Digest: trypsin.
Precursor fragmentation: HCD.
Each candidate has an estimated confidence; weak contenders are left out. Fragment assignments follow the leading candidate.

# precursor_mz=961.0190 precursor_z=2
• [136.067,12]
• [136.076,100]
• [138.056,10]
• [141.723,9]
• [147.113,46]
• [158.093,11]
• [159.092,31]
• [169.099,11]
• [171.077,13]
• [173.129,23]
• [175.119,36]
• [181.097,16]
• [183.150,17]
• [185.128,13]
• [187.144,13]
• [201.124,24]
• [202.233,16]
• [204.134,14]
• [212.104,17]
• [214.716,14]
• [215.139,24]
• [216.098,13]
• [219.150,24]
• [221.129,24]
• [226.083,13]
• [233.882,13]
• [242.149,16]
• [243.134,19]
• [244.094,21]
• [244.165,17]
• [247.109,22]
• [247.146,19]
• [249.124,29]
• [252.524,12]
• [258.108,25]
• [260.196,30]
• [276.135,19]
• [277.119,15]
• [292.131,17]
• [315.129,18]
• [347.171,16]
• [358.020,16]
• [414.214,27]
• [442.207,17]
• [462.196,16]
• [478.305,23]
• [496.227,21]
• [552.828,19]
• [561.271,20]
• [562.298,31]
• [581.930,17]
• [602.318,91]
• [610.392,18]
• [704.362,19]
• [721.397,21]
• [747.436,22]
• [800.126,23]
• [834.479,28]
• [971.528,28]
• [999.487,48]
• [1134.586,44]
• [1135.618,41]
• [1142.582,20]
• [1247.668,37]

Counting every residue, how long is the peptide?
The peptide has 16 residues.

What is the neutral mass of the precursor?
First m/z − 1.00728, then × 2: 1920.023 Da.

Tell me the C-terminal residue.
Lysine (K).

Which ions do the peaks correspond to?
147.113 y(1), 260.196 y(2), 478.305 y(4), 721.397 y(6), 834.479 y(7), 971.528 y(8), 1134.586 y(9), 1247.668 y(10), 247.146 b(2), 561.271 b(5), 704.362 y(6)-NH3, 219.150 a(2), 315.129 internal-QAD, 347.171 internal-FQA, 414.214 internal-IYH, 136.076 imm(Y)

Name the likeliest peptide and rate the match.
VFQADIIYHLQDAFLK
Confidence in the match: 99%

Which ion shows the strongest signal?
At m/z 136.076 the ion is imm(Y), which denotes the immonium ion of tyrosine.

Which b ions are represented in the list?
b2 and b5.

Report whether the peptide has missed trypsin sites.
No.

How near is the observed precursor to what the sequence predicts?
Theoretical m/z 961.0145; mass error +4.6 ppm.